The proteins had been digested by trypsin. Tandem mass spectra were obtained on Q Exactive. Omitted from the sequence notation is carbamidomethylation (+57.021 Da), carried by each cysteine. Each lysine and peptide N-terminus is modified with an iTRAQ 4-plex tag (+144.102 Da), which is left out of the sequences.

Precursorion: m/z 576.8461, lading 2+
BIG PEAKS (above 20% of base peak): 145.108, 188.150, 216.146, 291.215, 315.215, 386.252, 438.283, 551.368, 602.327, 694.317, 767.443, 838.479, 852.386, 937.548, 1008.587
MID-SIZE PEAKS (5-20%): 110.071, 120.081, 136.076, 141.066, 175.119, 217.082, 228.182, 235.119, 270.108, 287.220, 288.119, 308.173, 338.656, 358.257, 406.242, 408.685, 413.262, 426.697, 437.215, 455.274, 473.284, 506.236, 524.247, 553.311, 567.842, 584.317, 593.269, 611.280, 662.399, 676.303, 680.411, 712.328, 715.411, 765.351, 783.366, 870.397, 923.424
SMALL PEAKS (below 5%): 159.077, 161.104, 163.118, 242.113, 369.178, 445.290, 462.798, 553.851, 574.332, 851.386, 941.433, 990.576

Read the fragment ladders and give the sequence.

Precursor m/z 576.8461, charge 2+, neutral mass 1151.678 Da.

The y-ion series, read from the C-terminus, with a start of 19.018 (water plus a proton):
y1 291.215: +272.197 = K(+144.10)
y2 438.283: +147.068 = F
y3 551.368: +113.085 = L/I
y4 680.411: +129.043 = E
y5 767.443: +87.032 = S
y6 838.479: +71.036 = A
y7 937.548: +99.069 = V
Difference between MH+ and the last y ion: 215.14 = A with the terminal +144.10

b ions in order from the N-terminus, measured from a proton (1.007):
b1 216.146: +215.139 = A with the terminal +144.10
b2 315.215: +99.069 = V
b3 386.252: +71.037 = A
b4 473.284: +87.032 = S
b5 602.327: +129.043 = E
b6 715.411: +113.084 = L/I
Gap from the last b ion to MH+ - H2O: 419.26 = a gap that could be F + K(+144.10)

The sequence assigned to this spectrum is AVASEIFK, and its computed mass is 1151.679 Da. These steps cannot tell L from I.

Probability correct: 99%
Peaks accounted for: y1 = 291.22 | y2 = 438.28 | y3 = 551.37 | y4 = 680.41 | y5 = 767.44 | y6 = 838.48 | y7 = 937.55 | b1 = 216.15 | b2 = 315.22 | b3 = 386.25 | b4 = 473.28 | b5 = 602.33 | b6 = 715.41 | y4-H2O = 662.40 | b4-H2O = 455.27 | b5-H2O = 584.32 | a1 = 188.15 | a2 = 287.22 | a3 = 358.26 | a4 = 445.29 | a5 = 574.33 | prec-H2O++ = 567.84 | internal-AS-H2O = 141.07 | internal-AS = 159.08 | internal-SE = 217.08 | internal-ASE-H2O = 270.11 | internal-ASE = 288.12 | imm. F = 120.08 | whole tag = 145.11